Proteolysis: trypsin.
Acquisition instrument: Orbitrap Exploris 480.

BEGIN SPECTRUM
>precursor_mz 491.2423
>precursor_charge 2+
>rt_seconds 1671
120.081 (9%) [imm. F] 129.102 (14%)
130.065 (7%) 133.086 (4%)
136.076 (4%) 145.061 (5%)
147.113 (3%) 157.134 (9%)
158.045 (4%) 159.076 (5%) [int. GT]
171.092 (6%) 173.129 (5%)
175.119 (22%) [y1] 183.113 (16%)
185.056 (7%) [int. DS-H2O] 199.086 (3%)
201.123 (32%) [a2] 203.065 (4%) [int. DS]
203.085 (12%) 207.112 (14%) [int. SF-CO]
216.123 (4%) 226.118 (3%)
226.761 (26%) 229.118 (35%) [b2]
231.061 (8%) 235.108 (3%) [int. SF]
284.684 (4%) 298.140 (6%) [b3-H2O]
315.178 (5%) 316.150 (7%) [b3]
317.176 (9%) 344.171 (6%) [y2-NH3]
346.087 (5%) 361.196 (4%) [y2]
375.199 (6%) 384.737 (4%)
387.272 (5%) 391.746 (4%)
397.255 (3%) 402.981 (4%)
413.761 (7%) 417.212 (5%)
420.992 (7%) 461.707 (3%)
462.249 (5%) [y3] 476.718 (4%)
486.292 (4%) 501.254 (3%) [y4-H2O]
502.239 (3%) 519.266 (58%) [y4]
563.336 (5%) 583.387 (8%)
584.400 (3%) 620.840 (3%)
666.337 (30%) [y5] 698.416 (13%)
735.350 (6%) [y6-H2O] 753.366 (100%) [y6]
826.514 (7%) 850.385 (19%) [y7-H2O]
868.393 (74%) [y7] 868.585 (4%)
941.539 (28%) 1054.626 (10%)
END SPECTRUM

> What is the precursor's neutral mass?
980.470 Da, from (m/z − 1.00728) × 2.

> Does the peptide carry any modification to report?
No, none.

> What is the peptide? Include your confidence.
LDSFGTWR
Estimated confidence: 99%
Competing matches: n/a

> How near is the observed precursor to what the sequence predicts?
The calculated value is m/z 491.2431, and the resulting error is -1.6 ppm.

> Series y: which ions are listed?
y1, y2, y3, y4, y5, y6 and y7.